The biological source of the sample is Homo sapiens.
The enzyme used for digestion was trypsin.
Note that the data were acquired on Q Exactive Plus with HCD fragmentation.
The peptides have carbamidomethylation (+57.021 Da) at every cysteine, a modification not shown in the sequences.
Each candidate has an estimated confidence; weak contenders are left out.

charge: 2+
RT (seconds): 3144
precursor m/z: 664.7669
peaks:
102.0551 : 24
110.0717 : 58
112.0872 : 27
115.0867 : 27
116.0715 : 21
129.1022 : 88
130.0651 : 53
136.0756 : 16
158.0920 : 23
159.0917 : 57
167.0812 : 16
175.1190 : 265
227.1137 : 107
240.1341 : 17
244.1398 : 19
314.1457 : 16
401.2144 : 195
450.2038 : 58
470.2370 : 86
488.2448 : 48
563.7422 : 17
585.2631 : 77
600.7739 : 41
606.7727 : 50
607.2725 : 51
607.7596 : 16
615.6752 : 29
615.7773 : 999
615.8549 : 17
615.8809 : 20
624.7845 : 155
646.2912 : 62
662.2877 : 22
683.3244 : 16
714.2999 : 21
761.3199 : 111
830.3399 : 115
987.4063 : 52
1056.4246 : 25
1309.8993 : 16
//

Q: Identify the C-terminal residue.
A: R, that is, arginine.

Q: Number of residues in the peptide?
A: The peptide has 10 residues.

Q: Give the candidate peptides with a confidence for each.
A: SRSWEDS(ph)PER
How sure: 0.99

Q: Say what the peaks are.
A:
Imm-E	102.0551
Imm-R-NH3	112.0872
y_1-NH3	158.0920
Imm-W	159.0917
y_1	175.1190
b_2-NH3	227.1137
b_2	244.1398
b_3-NH3	314.1457
y_3	401.2144
y_4-H3PO4	470.2370
y_5-H3PO4	585.2631
parent-H3PO4++	615.7773
b_5	646.2912
y_6-H3PO4	714.2999
b_6	761.3199
b_7-H3PO4	830.3399
y_8-H3PO4	987.4063
b_9-H3PO4	1056.4246